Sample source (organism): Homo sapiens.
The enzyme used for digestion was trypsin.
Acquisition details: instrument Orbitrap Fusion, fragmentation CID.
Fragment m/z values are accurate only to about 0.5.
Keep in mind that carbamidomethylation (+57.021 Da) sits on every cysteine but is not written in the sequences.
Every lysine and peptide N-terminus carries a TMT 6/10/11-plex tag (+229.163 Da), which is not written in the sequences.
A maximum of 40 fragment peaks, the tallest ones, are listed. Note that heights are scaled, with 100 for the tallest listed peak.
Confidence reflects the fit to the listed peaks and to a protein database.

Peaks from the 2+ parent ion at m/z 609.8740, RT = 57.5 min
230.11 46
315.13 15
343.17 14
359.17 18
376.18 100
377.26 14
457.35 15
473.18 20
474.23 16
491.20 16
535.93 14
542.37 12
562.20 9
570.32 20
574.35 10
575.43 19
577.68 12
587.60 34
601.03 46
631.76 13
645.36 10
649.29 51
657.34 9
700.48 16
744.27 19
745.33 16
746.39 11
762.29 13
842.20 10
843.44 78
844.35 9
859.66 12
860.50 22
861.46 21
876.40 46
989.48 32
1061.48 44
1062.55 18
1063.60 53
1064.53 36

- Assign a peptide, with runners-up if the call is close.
  LNISADK
Match confidence: confident

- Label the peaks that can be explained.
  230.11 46 ?
315.13 15 a1
343.17 14 b1
359.17 18 y1-NH3
376.18 100 y1
377.26 14 y1 isotope
457.35 15 b2
473.18 20 y2-H2O
474.23 16 ?
491.20 16 y2
535.93 14 ?
542.37 12 a3
562.20 9 y3
570.32 20 b3
574.35 10 ?
575.43 19 ?
577.68 12 ?
587.60 34 ?
601.03 46 parent-H2O^2
631.76 13 ?
645.36 10 ?
649.29 51 y4
657.34 9 b4
700.48 16 ?
744.27 19 ?
745.33 16 ?
746.39 11 ?
762.29 13 y5
842.20 10 ?
843.44 78 b6
844.35 9 b6 isotope
859.66 12 ?
860.50 22 ?
861.46 21 ?
876.40 46 y6
989.48 32 ?
1061.48 44 ?
1062.55 18 ?
1063.60 53 ?
1064.53 36 ?

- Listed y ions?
  y1, y2, y3, y4, y5 and y6.

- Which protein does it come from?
  Sphingosine 1-phosphate receptor 1 (S1PR1, P21453), residues 35 to 41.